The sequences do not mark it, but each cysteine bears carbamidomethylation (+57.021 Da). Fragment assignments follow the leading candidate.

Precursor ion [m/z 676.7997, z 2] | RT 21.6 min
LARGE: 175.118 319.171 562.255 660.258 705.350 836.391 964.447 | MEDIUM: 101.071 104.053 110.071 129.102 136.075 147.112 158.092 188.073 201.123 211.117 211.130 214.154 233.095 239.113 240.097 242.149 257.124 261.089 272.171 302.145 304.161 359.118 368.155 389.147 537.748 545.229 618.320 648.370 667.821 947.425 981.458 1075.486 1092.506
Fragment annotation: y(1) +R 175.118; y(5) 618.320; y(6) +S 705.350; y(7) +M 836.391; y(8) +Q 964.447; y(9) +Q 1092.506; b(2) +ME 261.089; b(3) +Q 389.147; y(1)-NH3 158.092; y(8)-NH3 947.425; y(9)-NH3 1075.486; y(9)-H2O(2+) 537.748; a(2) 233.095; imm Q 101.071; imm M 104.053
Likeliest peptide: MEQQMSSENIR
Conf.: 0.99
Theoretical neutral mass: 1351.5860 Da
Intensity explained: 40%
Bond coverage: 6 of 10
Protein match: Trichohyalin-like isoform X1 (LOC116302387, A0A6P8IMB6)
Protein positions: 2025-2035
Precursor neutral mass: 1351.585 Da

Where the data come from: The sample material stems from Actinia fragacea. Recorded for this sample: material: nematocysts; extract: SDT buffer protein extract, trypsin digest. Digestion was done with trypsin. Source instrument: Q Exactive HF.